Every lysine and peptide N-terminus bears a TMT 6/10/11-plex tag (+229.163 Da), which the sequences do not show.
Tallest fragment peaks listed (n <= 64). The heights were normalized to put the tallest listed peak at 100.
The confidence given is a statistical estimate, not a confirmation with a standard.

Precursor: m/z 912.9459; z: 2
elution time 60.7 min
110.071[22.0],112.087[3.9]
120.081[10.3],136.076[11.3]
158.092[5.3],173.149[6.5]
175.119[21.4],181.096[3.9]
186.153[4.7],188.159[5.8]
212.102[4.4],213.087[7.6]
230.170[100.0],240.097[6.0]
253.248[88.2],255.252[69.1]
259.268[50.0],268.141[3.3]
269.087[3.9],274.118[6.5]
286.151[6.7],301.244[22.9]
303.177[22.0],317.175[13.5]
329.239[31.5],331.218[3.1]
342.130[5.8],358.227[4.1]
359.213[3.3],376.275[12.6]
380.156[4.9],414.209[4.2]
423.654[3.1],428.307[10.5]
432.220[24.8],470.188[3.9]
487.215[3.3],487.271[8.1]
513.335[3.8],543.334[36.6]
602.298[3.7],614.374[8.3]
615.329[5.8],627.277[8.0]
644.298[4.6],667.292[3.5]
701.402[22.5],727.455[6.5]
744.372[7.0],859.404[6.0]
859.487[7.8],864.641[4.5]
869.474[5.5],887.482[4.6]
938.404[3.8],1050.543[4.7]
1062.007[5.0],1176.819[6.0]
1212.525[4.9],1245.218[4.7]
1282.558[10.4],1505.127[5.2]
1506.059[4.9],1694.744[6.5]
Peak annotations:
immonium R-NH3 112.087
immonium Y 136.076
y1-NH3+ 158.092
y1+ 175.119
whole tag 230.170
y2-NH3+ 286.151
a1+ 301.244
y2+ 303.177
b1+ 329.239
int. PDE 342.130
y3-H2O+ 414.209
b2+ 428.307
y3+ 432.220
int. PDEQ 470.188
b3+ 543.334
b4+ 614.374
y5-NH3+ 627.277
y5+ 644.298
b5+ 701.402
a6+ 859.487
b6-H2O+ 869.474
b6+ 887.482
y7+ 938.404
b7+ 1050.543
y10+ 1282.558
Top candidate: VVDASWYMPDEQR, probability 99%
PTMs: only the fixed ones
Calculated mass: 1823.8715 Da
Error: +3.1 ppm
Explained intensity: 48%
Bonds covered: 11 of 12
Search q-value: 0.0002
Observed mass: 1823.877 Da
Order taken from the database: P9-D10

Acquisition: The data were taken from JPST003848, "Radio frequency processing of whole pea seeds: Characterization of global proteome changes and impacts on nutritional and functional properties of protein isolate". Derived from Lathyrus oleraceus subsp. oleraceus. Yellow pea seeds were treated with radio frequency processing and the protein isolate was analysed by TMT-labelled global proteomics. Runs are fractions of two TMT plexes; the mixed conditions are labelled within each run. The sample: material: seed protein isolate. The proteins were cleaved with trypsin. MS used: Q Exactive.